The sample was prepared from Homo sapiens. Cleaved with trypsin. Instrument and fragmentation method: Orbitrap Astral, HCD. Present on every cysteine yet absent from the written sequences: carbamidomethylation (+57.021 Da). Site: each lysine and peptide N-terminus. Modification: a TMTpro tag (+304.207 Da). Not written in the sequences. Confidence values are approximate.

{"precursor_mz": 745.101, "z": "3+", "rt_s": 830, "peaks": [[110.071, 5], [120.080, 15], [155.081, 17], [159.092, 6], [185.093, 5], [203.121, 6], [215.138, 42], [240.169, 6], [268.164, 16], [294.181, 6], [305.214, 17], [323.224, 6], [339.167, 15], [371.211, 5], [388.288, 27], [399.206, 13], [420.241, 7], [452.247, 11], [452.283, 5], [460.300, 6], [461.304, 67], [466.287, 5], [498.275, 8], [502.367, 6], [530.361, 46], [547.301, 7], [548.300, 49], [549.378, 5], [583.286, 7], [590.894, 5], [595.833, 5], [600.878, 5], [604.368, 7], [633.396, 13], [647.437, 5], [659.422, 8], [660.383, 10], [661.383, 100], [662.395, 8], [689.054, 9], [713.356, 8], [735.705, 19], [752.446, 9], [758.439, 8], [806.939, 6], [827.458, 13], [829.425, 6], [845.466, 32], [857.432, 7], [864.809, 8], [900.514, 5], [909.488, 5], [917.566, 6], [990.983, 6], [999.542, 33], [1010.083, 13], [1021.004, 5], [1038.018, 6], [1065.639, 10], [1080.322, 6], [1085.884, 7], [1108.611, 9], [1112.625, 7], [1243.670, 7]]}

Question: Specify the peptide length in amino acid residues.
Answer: 15 residues in total.

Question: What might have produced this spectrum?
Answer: DQIPSPGLMVFPKPV
Posterior probability: 99%
Other possibilities: none found

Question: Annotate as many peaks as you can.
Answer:
- 661.383: b3
- 548.300: b2
- 530.361: internal PK
- 215.138: y2
- 999.542: b7
- 845.466: b5
- 305.214: cleaved tag
- 155.081: internal PG
- 268.164: internal PGL
- 120.080: immonium F
- 339.167: internal PSPG
- 1010.083: b13++
- 399.206: internal PGLM
- 633.396: a3
- 827.458: b5-H2O
- 452.247: internal PSPGL
- 758.439: b4
- 498.275: internal PGLMV
- 1112.625: b8
- 420.241: b1
- 1243.670: b9
- 583.286: internal PSPGLM
- 502.367: internal PK-CO
- 647.437: y3
- 185.093: internal PS

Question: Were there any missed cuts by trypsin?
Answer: No missed cleavages.

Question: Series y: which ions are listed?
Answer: y2 and y3.